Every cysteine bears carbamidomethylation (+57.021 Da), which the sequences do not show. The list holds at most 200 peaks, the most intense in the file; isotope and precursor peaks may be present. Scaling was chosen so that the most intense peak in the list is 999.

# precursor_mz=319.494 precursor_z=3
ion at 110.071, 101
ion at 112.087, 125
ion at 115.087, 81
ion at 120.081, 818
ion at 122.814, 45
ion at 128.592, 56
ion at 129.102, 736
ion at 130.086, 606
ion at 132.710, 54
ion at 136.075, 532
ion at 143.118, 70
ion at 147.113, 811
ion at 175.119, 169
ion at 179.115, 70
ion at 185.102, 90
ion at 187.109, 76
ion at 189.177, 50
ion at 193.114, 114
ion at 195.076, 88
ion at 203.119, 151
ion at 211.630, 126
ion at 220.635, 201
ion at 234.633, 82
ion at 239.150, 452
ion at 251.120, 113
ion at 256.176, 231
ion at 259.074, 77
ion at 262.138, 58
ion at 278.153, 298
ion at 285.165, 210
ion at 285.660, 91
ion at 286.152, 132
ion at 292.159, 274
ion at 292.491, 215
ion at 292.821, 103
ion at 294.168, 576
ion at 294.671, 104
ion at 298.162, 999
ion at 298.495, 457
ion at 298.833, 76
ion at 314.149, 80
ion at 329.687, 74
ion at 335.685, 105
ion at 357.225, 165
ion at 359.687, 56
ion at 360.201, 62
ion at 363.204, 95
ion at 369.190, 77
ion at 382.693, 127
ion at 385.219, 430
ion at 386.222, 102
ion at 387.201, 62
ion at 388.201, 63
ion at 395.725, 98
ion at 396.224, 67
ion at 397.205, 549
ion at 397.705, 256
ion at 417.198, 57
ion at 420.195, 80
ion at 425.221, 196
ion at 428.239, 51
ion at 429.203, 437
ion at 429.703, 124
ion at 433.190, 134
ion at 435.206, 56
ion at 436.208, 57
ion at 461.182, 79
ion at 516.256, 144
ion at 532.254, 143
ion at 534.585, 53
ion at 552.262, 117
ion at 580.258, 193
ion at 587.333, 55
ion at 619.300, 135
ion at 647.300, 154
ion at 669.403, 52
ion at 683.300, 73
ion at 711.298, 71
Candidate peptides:
1. VREM[Oxidation]FMK (prob. 99%)
Modified residues: oxidation on M4; Formula: C41H69N11O11S2; Matched intensity: 58%; Backbone bonds with an ion: 6 of 6; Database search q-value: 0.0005; Precursor neutral mass: 955.460 Da; Order taken from the database: none
Fragment matches:
112.087,imm R-NH3
120.081,b2-NH3 2+
128.592,b2 2+
129.102,y1-H2O
130.086,y1-NH3
147.113,y1
193.114,b3 2+
239.150,b2-NH3
256.176,b2
278.153,y2
298.162,precursor-CH4SO 3+
298.495,precursor-CH4SO 3+ isotope
298.833,precursor-CH4SO 3+ 2nd isotope
357.225,a3
385.219,b3
386.222,b3 isotope
397.205,y6-CH4SO 2+
397.705,y6-CH4SO 2+ isotope
420.195,y6-H2O 2+
425.221,y3
429.203,y6 2+
429.703,y6 2+ isotope
532.254,b4
580.258,internal-REM[Oxidation]F

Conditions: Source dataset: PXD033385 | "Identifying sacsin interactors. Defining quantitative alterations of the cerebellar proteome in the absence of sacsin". Organisms in this study: Homo sapiens and Mus musculus. The sample was digested using trypsin. Fragmentation type: HCD.